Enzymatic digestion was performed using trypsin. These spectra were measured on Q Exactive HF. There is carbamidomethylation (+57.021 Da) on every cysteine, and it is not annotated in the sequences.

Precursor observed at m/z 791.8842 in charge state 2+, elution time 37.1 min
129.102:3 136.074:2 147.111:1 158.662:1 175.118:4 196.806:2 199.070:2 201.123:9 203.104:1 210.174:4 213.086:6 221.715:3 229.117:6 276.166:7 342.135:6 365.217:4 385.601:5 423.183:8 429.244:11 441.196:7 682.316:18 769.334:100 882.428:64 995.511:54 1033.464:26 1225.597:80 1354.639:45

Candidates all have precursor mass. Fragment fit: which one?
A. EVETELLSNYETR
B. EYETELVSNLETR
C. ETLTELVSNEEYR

Candidate A, EVETELLSNYETR.

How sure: confident
Annotated peaks: imm Y = 136.07 | y(1) = 175.12 | a(2) = 201.12 | b(2) = 229.12 | y(2) = 276.17 | b(4)-H2O = 441.20 | y(5) = 682.32 | y(7) = 882.43 | y(8) = 995.51 | y(10) = 1225.60 | y(11) = 1354.64